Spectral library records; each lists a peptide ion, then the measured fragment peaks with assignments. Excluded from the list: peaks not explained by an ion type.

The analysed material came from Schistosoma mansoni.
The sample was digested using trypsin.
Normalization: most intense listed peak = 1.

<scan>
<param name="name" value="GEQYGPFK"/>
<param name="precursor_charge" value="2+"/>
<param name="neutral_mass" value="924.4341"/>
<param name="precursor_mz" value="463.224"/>
<mz>70.07 84.04 84.08 101.07 102.06 120.08 127.09 129.10 130.09 136.08 147.11 155.08 159.08 187.07 217.13 245.13 294.18 302.15 391.23 448.25 611.32 722.35</mz>
<y>0.77 0.56 0.35 0.75 0.39 0.20 0.18 0.37 0.29 0.28 0.54 0.33 1.00 0.48 0.33 0.15 0.24 0.13 0.41 0.78 0.35 0.27</y>
<assignment>"immonium P" "immonium E-H2O" "immonium K-NH3" "immonium Q" "immonium E" "immonium F" "internal-GP-CO" "y1-H2O" "y1-NH3" "immonium Y" "y1" "internal-GP" "a2" "b2" "internal-PF-CO" "internal-PF" "y2" "internal-GPF" "y3" "y4" "y5" "y6-NH3"</assignment>
</scan>
ID confidence: confident

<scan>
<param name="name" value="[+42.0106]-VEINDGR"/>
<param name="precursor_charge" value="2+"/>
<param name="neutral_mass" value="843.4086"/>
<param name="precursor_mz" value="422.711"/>
<mz>72.08 84.05 86.10 102.06 114.09 142.09 175.12 232.14 444.18 461.21 574.30 703.34</mz>
<y>0.54 0.09 1.00 0.19 0.31 0.17 0.15 0.27 0.06 0.20 0.12 0.09</y>
<assignment>"immonium V" "immonium E-H2O" "immonium L/I" "immonium E" "a1" "b1" "y1" "y2" "y4-NH3" "y4" "y5" "y6"</assignment>
</scan>
ID confidence: confident